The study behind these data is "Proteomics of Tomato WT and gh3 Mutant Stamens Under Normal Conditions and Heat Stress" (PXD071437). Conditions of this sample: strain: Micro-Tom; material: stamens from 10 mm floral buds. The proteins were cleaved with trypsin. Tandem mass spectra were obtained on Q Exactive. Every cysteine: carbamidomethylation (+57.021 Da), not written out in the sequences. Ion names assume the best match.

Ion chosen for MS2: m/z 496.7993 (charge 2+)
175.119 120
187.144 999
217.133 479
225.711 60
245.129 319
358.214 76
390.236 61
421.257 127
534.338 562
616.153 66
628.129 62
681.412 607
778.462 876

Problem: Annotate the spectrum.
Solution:
| m/z | ion |
|---|---|
| 175.119 | y1 +R |
| 421.257 | y3 +FV |
| 534.338 | y4 +L |
| 681.412 | y5 +F |
| 778.462 | y6 +P |
| 187.144 | a2 |
| 217.133 | int(PF-CO) |
| 245.129 | int(PF) |
| 358.214 | int(IPF) |

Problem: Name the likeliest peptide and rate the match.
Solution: TIPFLFVR
Assignment confidence: firm
Competing matches: none

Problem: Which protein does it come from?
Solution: U6 snRNA-associated Sm-like protein LSm3 (LOC101264277, A0A3Q7INH3), residues 76 to 83.